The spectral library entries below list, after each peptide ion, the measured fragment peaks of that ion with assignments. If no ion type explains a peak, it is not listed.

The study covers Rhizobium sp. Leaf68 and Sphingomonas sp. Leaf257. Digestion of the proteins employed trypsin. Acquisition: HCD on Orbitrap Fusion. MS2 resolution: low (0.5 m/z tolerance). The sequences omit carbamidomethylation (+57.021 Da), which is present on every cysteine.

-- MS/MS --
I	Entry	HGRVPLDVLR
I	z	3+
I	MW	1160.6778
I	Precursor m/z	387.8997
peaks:
(110.22, 51) <immonium H>
(157.09, 11) <y1-H2O>
(175.08, 59) <y1>
(225.73, 11) <b4++>
(274.14, 28) <b5++>
(288.28, 27) <y2>
(356.86, 15) <y6++>
(433.23, 46) <b4-NH3>
(450.28, 11) <b4>
(502.30, 42) <y4>
(503.39, 17) <y4 M+1>
(512.90, 100) <y9++>
(615.35, 13) <y5>
(712.46, 22) <y6>
(775.41, 12) <b7>
Certainty: 99%

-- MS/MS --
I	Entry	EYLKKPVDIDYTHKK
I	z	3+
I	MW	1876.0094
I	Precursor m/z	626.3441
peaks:
(129.13, 37) <y1-H2O>
(136.13, 11) <immonium Y>
(147.08, 10) <y1>
(265.07, 26) <a2>
(275.19, 13) <y2>
(293.12, 8) <b2>
(412.23, 8) <y3>
(420.79, 7) <b7-H2O++>
(452.87, 19) <y7++>
(478.35, 20) <b8-H2O++>
(487.35, 7) <b8++>
(513.38, 8) <y4>
(534.92, 8) <b9-H2O++ or b13+++>
(559.97, 5) <y9++>
(583.68, 23) <y14+++>
(599.45, 11) <y10-H2O++>
(608.40, 23) <y10++>
(620.59, 100) <parent-H2O+++>
(645.39, 9) <b5-NH3>
(663.58, 16) <y11-H2O++>
(672.54, 12) <y11++>
(676.35, 14) <y5>
(736.58, 17) <y12++>
(791.45, 18) <y6>
(904.52, 9) <y7>
(955.55, 6) <b8-H2O>
(1019.47, 7) <y8>
Certainty: 99%

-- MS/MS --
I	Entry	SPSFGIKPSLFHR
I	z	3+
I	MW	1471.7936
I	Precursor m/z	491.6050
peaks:
(120.17, 23) <immonium F>
(157.12, 43) <a2 or y1-H2O>
(175.13, 22) <y1>
(185.16, 36) <b2>
(244.19, 15) <a3>
(254.13, 9) <b3-H2O>
(272.18, 7) <b3>
(312.28, 8) <y2>
(378.67, 17) <y6++>
(442.73, 15) <y7++ or b9-NH3++>
(459.34, 17) <y3>
(460.29, 4) <y3 M+1>
(462.81, 20) <y12+++>
(528.12, 21) <y9++>
(572.38, 9) <y4>
(573.36, 4) <y4 M+1>
(601.62, 33) <y10++>
(645.20, 71) <y11++>
(650.10, 4) <b12++>
(659.38, 18) <y5>
(660.39, 7) <y5 M+1>
(693.66, 7) <y12++>
(738.43, 5) <y6-H2O>
(739.44, 6) <y6-NH3>
(756.47, 100) <y6>
(757.43, 44) <y6 M+1>
(884.56, 13) <y7>
(885.54, 8) <y7 M+1>
Certainty: 99%

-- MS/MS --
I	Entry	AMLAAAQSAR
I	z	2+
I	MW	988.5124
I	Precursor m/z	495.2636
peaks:
(157.02, 16) <y1-H2O>
(175.09, 70) <y1 or a2>
(185.09, 14) <b2-H2O>
(203.06, 59) <b2>
(229.11, 7) <y2-NH3>
(246.15, 6) <y2>
(316.18, 25) <b3>
(333.17, 11) <y3>
(387.22, 6) <b4>
(444.26, 5) <y4-NH3>
(450.98, 10) <y9-H2O++>
(461.23, 18) <y4>
(532.32, 44) <y5>
(586.34, 5) <y6-NH3>
(603.32, 90) <y6>
(604.28, 12) <y6 M+1>
(674.40, 100) <y7>
(675.34, 12) <y7 M+1>
(787.51, 56) <y8>
(788.47, 7) <y8 M+1>
Certainty: 99%

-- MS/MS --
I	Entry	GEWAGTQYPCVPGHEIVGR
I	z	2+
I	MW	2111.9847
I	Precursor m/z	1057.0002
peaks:
(232.13, 14) <y2>
(331.16, 7) <y3>
(355.08, 8) <b3-H2O>
(373.11, 16) <b3>
(416.04, 6) <a4>
(444.18, 23) <b4 or y4>
(573.50, 6) <y5>
(574.34, 6) <a6>
(584.21, 15) <b6-H2O>
(602.17, 8) <b6>
(692.42, 19) <y12++ or y6-H2O>
(702.44, 11) <a7>
(712.31, 20) <b7-H2O>
(730.06, 16) <b7>
(747.50, 14) <y13-H2O++>
(835.48, 12) <y15++ or b15++>
(847.32, 8) <y8-NH3>
(864.54, 100) <y8>
(865.56, 55) <y8 M+1>
(875.30, 19) <b8-H2O>
(893.46, 11) <b8>
(963.34, 6) <y9>
(1048.28, 14) <parent-H2O++>
(1220.76, 15) <y11>
(1221.62, 10) <y11 M+1>
(1383.63, 8) <y12>
Certainty: 99%